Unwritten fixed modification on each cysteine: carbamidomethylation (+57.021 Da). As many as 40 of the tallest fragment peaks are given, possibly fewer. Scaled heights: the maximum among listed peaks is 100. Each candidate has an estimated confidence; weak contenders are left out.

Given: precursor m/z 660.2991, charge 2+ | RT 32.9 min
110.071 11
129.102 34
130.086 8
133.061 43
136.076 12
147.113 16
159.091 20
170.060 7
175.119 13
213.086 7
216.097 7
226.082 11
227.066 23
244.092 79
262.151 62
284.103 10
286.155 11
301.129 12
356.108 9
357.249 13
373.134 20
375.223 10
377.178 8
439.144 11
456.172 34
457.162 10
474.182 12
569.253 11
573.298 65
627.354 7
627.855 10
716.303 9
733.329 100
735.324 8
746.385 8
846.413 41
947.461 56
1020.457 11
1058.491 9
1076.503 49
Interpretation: DQETICPVDSR (0.99)
Mass error: +1.0 ppm; Matched intensity: 69%; Backbone bonds with an ion: 8 of 10; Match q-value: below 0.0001; Organism: Nasonia vitripennis; Order not shown by the fragments: D1-Q2, P7-V8
Peak annotations: y1 175.119, a2 216.097, b2-H2O 226.082, b2-NH3 227.066, b2 244.092, y2 262.151, b3-NH3 356.108, b3 373.134, y3 377.178, b4-H2O 456.172, b4 474.182, b5-H2O 569.253, y5 573.298, y6-NH3 716.303, y6 733.329, y7 846.413, y8 947.461, y9-H2O 1058.491, y9 1076.503

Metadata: Sample from Nasonia vitripennis. Digestion of the proteins employed trypsin. Mass spectrometer used: Q Exactive HF.